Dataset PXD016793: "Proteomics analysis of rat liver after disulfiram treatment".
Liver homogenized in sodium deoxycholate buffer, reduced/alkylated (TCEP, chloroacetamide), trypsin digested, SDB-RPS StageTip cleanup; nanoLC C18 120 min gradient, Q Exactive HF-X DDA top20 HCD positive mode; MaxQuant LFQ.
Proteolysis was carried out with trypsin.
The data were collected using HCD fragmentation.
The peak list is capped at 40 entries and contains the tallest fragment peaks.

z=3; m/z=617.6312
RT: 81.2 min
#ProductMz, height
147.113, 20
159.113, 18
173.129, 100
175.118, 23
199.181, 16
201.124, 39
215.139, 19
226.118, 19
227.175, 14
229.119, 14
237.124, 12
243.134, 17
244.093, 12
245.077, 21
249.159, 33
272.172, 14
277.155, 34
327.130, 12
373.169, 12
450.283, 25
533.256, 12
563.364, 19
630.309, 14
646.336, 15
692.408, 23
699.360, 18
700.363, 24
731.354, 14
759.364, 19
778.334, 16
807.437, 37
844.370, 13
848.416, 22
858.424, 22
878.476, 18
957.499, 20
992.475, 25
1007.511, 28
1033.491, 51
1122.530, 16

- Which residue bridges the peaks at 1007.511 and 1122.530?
  The peaks are 115.019 apart, matching aspartate (D) with residue mass 115.027.

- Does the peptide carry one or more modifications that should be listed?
  No.

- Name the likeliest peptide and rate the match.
  1) DKEQDLDEADELFRK - very strong

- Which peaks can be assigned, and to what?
  y6: 807.437
y8: 1007.511
y3: 450.283
y5: 692.408
y1: 147.113
y4: 563.364
b2-H2O: 226.118
y7: 878.476
y9: 1122.530
y12-NH3++: 731.354
b7: 844.370
b3: 373.169

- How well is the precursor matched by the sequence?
  The theoretical value, m/z 617.6304, yields a relative error of +1.3 ppm.

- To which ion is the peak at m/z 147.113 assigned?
  Assignment for m/z 147.113: y1, i.e. the last residue (K), charge 1+.

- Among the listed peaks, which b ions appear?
  b3 and b7.

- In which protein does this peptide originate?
  Cytochrome P450 family 8 subfamily B member 1 (Cyp8b1, G3V8J2), residues 189 to 203; number of other genes with the same peptide: 1.